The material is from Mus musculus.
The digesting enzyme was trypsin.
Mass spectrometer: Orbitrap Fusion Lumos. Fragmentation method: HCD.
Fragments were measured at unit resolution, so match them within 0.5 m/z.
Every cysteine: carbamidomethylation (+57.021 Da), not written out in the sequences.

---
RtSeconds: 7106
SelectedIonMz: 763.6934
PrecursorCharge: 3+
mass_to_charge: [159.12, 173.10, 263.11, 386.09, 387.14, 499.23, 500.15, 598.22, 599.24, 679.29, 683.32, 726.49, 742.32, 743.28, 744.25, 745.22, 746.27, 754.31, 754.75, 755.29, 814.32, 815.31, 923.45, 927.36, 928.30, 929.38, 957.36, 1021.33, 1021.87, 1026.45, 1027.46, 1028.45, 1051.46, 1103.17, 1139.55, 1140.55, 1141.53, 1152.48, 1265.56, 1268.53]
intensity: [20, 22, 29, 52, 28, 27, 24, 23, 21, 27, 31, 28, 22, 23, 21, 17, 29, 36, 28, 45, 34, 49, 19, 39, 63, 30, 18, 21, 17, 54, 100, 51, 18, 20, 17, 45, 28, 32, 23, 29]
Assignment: IDIM[Oxidation]VGM[Oxidation]GYSQEEIQESLSK 45%
Fragment assignments: 928.30: b16 2+, 679.29: b12 2+, 743.28: b13 2+